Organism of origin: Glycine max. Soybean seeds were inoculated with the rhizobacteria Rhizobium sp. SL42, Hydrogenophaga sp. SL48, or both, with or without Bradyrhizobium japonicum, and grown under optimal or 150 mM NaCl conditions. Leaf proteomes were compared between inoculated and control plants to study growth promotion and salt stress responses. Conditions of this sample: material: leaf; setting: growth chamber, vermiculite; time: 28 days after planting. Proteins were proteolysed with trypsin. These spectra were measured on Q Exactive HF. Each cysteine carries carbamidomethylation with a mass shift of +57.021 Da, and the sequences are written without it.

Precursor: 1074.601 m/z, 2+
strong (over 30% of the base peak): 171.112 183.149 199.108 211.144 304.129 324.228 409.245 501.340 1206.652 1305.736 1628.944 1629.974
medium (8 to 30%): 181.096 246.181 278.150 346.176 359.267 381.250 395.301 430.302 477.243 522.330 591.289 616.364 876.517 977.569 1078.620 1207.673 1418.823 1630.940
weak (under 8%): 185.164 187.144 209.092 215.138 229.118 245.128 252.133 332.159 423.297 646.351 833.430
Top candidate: SSFPTPLIVQTTFLDAALVK
ID confidence: 99%
Close rivals: none
PTMs: none
Theoretical neutral mass: 2147.1878 Da
Matched intensity: 55%
Bond coverage: 12 of 19
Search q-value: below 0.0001
Measured neutral mass: 2147.187 Da
Stretches of unproven order: S1-T5, P6-L7, F13-L14, V19-K20
Assignments: y2 = 246.181; b3-H2O = 304.129; internal-PLI = 324.228; internal-SFP = 332.159; internal-FPT = 346.176; y3 = 359.267; internal-PTPL = 409.245; internal-PLIV = 423.297; y4 = 430.302; y5 = 501.340; internal-PTPLI = 522.330; y6 = 616.364; y8 = 876.517; y9 = 977.569; y10 = 1078.620; y11 = 1206.652; y12 = 1305.736; y13 = 1418.823; y15 = 1628.944